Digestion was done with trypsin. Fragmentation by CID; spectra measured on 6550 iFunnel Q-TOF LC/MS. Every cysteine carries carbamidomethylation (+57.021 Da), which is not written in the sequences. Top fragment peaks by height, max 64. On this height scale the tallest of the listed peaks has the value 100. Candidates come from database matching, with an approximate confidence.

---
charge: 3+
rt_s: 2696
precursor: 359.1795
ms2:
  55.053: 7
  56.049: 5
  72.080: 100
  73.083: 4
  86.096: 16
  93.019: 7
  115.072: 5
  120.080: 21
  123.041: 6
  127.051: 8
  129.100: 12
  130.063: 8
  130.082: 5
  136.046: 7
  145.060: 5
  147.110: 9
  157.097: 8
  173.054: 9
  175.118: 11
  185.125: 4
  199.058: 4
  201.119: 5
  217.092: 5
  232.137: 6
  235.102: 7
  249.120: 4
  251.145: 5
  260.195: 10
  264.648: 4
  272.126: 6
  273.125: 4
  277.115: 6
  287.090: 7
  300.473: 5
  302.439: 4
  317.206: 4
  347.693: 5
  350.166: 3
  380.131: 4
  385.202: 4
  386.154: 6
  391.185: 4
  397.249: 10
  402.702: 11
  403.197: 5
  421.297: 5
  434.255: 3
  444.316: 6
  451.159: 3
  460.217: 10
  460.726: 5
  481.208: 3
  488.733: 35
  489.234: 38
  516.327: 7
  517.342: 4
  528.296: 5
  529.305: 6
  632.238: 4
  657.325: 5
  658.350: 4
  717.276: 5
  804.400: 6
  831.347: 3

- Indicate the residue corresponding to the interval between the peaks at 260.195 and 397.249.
  A difference of 137.054 is observed; it matches histidine (H), residue mass 137.059.

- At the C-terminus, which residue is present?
  The residue is lysine (K).

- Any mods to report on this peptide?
  None.

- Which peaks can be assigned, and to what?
  y1: 147.110
y2: 260.195
y3: 397.249
y4: 528.296
y4^2+: 264.648
y5: 657.325
y6: 804.400
y6^2+: 402.702
y7^2+: 460.217
y8^2+: 488.733
b2: 157.097
b3: 272.126
a2: 129.100
int GD-CO: 145.060
int GD: 173.054
int FE-CO: 249.120
int FE: 277.115
immonium V: 72.080
immonium L/I: 86.096
immonium F: 120.080
immonium V 13C: 73.083
y8^2+ 13C: 489.234

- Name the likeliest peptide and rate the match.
  VGDFEMHLK (very high, 99%)